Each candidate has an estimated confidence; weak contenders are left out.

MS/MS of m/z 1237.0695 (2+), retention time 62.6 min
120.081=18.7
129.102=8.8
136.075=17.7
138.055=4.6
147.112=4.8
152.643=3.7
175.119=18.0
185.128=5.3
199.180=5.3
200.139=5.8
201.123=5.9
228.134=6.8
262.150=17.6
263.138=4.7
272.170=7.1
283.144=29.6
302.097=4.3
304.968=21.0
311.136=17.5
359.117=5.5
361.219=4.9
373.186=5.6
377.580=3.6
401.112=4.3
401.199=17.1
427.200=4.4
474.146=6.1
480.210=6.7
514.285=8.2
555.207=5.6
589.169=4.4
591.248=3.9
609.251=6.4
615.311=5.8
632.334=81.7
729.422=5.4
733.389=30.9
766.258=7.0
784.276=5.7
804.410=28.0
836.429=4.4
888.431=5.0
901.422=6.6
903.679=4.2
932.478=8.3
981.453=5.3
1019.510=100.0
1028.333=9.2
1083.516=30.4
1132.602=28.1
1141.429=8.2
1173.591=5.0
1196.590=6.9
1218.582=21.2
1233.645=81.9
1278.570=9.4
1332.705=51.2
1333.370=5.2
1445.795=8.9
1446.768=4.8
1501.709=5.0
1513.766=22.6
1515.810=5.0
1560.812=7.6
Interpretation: FYEDGGDEDIVTISQATPSSVSR
ID confidence: 99%
Runners-up: nothing close
PTMs: none | Calculated mass: 2472.1292 Da | Mass error: -1.9 ppm | Explained intensity: 68% | Bonds covered: 16 of 22 | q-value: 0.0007 | Protein: NSFL1 cofactor p47 (Nsfl1c, Q9CZ44) | Measured neutral mass: 2472.124 Da | Specificity: one end was not made by the enzyme | Stretches of unproven order: F1-Y2, E3-D4, G5-D7, P18-S20
What each peak is: y10 (1019.510), y12 (1233.645), y6 (632.334), y13 (1332.705), y7 (733.389), a2 (283.144), y11 (1132.602), y8 (804.410), immonium F (120.081), y1 (175.119), immonium Y (136.075), y2 (262.150), b2 (311.136), b9 (1028.333), y14 (1445.795), y9 (932.478), b10 (1141.429), y15 (1560.812), b7-H2O (766.258), int(VT) (201.123), y6-NH3 (615.311), b7 (784.276), b4 (555.207), int(EDGG) (359.117), y3 (361.219), y16-H2O++ (836.429), int(EDG) (302.097)

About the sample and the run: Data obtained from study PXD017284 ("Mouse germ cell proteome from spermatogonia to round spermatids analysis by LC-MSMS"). This sample is of Mus musculus origin. Recorded for this sample: material: male germ cells; time: round spermatids; fraction: fraction 1. Digestion: trypsin. Mass spectrometer Q Exactive HF, fragmentation HCD.